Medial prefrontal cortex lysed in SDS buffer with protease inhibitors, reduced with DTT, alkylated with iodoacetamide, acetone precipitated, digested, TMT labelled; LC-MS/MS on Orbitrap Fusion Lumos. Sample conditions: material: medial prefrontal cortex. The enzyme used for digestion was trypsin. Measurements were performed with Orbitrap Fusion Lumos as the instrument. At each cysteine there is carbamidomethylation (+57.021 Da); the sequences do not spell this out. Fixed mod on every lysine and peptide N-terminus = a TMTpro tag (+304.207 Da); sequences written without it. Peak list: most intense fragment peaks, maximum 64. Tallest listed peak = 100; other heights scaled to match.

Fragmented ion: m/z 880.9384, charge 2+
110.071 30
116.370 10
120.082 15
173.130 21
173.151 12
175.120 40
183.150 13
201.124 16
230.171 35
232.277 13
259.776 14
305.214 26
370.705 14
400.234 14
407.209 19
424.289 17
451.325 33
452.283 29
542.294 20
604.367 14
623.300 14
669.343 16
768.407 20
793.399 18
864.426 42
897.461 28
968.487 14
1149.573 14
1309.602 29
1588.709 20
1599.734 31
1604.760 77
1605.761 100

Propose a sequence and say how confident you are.
FCGVEAAVSEMTR
Confidence: 99%
Alternatives: none

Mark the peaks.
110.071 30 ?
116.370 10 ?
120.082 15 imm(F)
173.130 21 ?
173.151 12 ?
175.120 40 y1
183.150 13 ?
201.124 16 ?
230.171 35 ?
232.277 13 ?
259.776 14 ?
305.214 26 tag ion
370.705 14 ?
400.234 14 ?
407.209 19 y3
424.289 17 a1
451.325 33 ?
452.283 29 b1
542.294 20 ?
604.367 14 ?
623.300 14 ?
669.343 16 b3
768.407 20 b4
793.399 18 y7
864.426 42 y8
897.461 28 b5
968.487 14 b6
1149.573 14 y11
1309.602 29 y12
1588.709 20 ?
1599.734 31 ?
1604.760 77 ?
1605.761 100 ?